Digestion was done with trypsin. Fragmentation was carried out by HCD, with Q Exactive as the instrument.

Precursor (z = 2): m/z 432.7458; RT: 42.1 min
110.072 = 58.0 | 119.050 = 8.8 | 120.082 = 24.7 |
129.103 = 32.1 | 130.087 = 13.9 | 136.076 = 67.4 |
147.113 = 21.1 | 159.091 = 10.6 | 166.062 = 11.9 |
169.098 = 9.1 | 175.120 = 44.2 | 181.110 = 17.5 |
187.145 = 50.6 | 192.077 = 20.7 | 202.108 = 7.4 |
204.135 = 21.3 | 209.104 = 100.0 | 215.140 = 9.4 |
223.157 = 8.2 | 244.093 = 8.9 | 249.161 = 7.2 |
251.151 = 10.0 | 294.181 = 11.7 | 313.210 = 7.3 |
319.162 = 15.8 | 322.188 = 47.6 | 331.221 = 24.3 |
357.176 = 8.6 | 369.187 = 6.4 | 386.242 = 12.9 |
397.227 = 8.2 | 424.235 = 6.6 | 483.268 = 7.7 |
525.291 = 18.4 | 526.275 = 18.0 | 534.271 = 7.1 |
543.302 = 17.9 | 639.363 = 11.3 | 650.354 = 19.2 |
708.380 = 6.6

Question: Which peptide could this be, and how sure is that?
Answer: AHLPDRR
Probability: 98%
Other candidates: n/a

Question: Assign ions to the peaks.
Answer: {"imm(H)": 110.072, "y1": 175.120, "a2": 181.110, "b2": 209.104, "int(HL-CO)": 223.157, "int(HL)": 251.151, "y2-H2O": 313.210, "b3": 322.188, "y2": 331.221, "int(PDR)": 369.187, "y6^2+": 397.227, "p-NH3^2+": 424.235, "y4-H2O": 525.291, "y4-NH3": 526.275, "b5": 534.271, "y4": 543.302, "y5-NH3": 639.363}

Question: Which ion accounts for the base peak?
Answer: Peak at m/z 209.104, assigned b2: the first 2 residues (AH), charge 1+.

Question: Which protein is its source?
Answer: Phosphoenolpyruvate carboxykinase, cytosolic [GTP] (PCK1, P35558), residues 220 to 226.

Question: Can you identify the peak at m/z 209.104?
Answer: m/z 209.104 is assigned as b2, that is, the first 2 residues (AH), charge 1+.

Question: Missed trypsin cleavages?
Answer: It contains 1, located after R6.